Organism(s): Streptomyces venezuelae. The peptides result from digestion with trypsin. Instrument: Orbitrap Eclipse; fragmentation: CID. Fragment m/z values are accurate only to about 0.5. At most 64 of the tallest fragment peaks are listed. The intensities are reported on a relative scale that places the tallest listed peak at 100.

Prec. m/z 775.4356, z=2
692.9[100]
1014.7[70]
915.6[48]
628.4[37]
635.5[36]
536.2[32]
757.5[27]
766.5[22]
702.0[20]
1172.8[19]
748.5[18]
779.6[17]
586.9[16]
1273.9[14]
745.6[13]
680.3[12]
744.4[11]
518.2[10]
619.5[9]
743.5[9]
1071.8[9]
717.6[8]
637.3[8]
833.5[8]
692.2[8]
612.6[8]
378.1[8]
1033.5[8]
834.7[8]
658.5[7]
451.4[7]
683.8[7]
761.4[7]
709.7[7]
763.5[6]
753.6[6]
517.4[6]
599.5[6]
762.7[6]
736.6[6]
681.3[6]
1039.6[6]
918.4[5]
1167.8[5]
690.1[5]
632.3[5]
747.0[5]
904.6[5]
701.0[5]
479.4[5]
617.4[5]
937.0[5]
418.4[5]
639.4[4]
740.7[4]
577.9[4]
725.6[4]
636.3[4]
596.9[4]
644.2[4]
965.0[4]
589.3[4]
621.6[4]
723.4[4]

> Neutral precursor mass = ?
Computed: 1548.857 Da. Method: (m/z − 1.00728) × 2.

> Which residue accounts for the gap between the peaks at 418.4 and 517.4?
A difference of 99.0 is observed; it matches valine (V), residue mass 99.1.

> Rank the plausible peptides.
(tmtpro)-LVDLGIVGTTEE, probability 0.99

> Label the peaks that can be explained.
y4 (479.4), y5 (536.2), y6 (635.5), y7 (748.5), y10 (1033.5), b1 (418.4), b2 (517.4), b4 (745.6), b6 (915.6), b7 (1014.7), b8 (1071.8), b9 (1172.8), b10 (1273.9), y6-H2O (617.4), a4 (717.6), p-H2O(2+) (766.5)